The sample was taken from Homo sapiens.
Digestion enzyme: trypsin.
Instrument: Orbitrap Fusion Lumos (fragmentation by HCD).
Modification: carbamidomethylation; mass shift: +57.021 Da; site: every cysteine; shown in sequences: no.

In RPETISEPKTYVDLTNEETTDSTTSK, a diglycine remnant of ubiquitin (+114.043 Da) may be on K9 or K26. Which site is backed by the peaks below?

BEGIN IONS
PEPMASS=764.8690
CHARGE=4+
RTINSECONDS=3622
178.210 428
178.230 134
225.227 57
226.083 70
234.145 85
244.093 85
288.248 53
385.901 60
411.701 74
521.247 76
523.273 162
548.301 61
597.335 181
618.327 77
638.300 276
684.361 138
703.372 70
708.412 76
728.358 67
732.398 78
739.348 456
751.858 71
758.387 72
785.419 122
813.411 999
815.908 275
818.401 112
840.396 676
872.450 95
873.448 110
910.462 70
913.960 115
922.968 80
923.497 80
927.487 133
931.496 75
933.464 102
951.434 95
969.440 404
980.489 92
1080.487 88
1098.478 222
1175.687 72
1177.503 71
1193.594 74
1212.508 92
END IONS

The fragment evidence, y7+ at 739.348, y8+ at 840.396 and y9+ at 969.440, agrees with K9 but not with K26. The location is K9: RPETISEPK(gg)TYVDLTNEETTDSTTSK.

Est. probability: 99%
Explained peaks:
| m/z | ion |
|---|---|
| 226.083 | int. NE-H2O |
| 234.145 | y2+ |
| 244.093 | int. NE |
| 411.701 | y8-H2O++ |
| 523.273 | y5+ |
| 597.335 | b5+ |
| 618.327 | b10-H2O++ |
| 638.300 | y6+ |
| 684.361 | b6+ |
| 739.348 | y7+ |
| 758.387 | b12++ |
| 785.419 | a7+ |
| 813.411 | b7+ |
| 815.908 | b13++ |
| 818.401 | int. PK(gg)TYVD |
| 840.396 | y8+ |
| 872.450 | b14++ |
| 910.462 | b8+ |
| 913.960 | b15-H2O++ |
| 922.968 | b15++ |
| 951.434 | y9-H2O+ |
| 969.440 | y9+ |
| 1098.478 | y10+ |